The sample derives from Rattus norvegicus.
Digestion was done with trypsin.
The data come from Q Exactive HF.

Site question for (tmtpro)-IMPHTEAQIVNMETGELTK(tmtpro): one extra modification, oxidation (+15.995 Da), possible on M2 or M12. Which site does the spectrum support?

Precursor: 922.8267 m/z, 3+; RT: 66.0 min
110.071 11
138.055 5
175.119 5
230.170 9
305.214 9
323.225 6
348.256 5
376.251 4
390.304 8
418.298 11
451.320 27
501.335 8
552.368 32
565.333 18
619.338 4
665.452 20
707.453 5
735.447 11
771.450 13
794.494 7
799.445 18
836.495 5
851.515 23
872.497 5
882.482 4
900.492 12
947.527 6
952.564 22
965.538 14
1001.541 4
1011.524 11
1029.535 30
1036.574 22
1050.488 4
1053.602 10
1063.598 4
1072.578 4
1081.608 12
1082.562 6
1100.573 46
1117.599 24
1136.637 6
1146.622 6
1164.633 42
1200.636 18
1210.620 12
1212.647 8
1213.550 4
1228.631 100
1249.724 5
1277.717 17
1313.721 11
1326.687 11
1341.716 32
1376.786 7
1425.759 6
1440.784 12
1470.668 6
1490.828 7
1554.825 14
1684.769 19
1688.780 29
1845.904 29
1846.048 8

b2 at 565.333, b6 at 1029.535 and b9 at 1341.716 can be matched with the modification on M2, but not with it on M12. (tmtpro)-IM(ox)PHTEAQIVNMETGELTK(tmtpro), modified at M2.

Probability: 99%
Annotation: 451.320 = y1, 552.368 = y2, 665.452 = y3, 794.494 = y4, 851.515 = y5, 952.564 = y6, 1081.608 = y7, 1212.647 = y8, 1326.687 = y9, 1425.759 = y10, 418.298 = b1, 565.333 = b2, 799.445 = b4, 900.492 = b5, 1029.535 = b6, 1100.573 = b7, 1228.631 = b8, 1341.716 = b9, 1440.784 = b10, 1554.825 = b11, 1063.598 = y7-H2O, 501.335 = b2-CH4SO, 735.447 = b4-CH4SO, 836.495 = b5-CH4SO, 882.482 = b5-H2O, 965.538 = b6-CH4SO, 1011.524 = b6-H2O, 1036.574 = b7-CH4SO, 1082.562 = b7-H2O, 1164.633 = b8-CH4SO, 1210.620 = b8-H2O, 1277.717 = b9-CH4SO, 1376.786 = b10-CH4SO, 1490.828 = b11-CH4SO, 390.304 = a1, 771.450 = a4, 872.497 = a5, 1001.541 = a6, 1072.578 = a7, 1200.636 = a8, 1313.721 = a9, 110.071 = immonium H, 305.214 = whole tag